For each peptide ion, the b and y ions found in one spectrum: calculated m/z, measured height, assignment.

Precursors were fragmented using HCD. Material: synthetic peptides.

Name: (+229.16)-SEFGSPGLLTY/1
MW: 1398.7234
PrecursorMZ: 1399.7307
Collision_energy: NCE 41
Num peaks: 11
182.081 3 y1+
283.129 4 y2+
317.202 44 b1+
446.245 100 b2+
593.313 47 b3+
650.335 63 b4+
663.371 1 y6+
737.367 42 b5+
834.419 4 b6+
891.441 25 b7+
1004.525 3 b8+

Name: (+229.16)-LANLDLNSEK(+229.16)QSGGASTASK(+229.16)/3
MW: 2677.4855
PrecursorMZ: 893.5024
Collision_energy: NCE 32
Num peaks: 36
343.254 70 b1+
376.276 37 y1+
414.291 30 b2+
463.308 33 y2+
528.334 21 b3+
534.345 15 y3+
635.393 15 y4+
641.418 15 b4+
722.425 19 y5+
740.430 49 y11++
756.445 85 b5+
778.956 39 b10++
804.951 9 y12++
842.985 52 b11++
848.468 25 y13++
850.483 13 y7+
869.529 15 b6+
886.501 40 b12++
905.489 30 y14++
907.505 33 y8+
915.012 16 b13++
943.523 15 b14++
962.031 100 y15++
979.041 13 b15++
983.572 13 b7+
994.537 25 y9+
1019.544 28 y16++
1022.557 9 b16++
1073.081 9 b17++
1076.087 9 y17++
1108.600 13 b18++
1122.595 9 y10+
1133.108 18 y18++
1152.116 9 b19++
1168.627 39 y19++
1199.647 12 b9+

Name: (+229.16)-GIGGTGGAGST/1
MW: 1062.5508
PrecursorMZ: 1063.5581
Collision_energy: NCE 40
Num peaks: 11
207.098 1 y2+
287.192 100 b1+
400.276 31 b2+
457.297 24 b3+
514.319 23 b4+
615.366 10 b5+
672.388 15 b6+
729.409 20 b7+
800.446 8 b8+
857.468 4 b9+
944.500 1 b10+

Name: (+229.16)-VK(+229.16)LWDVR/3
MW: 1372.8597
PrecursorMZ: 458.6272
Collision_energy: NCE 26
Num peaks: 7
175.119 3 y1+
274.187 57 y2+
343.752 1 b2++
400.294 1 b3++
493.334 1 b4++
550.847 100 b5++
600.381 2 b6++

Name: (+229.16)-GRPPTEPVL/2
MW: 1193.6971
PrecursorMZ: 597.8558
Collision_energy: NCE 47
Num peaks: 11
132.102 20 y1+
231.170 67 y2+
319.203 20 b4++
328.223 60 y3+
369.727 47 b5++
434.248 100 b6++
443.293 80 b2+
482.774 73 b7++
738.446 7 b5+
752.419 33 y7+
867.489 20 b6+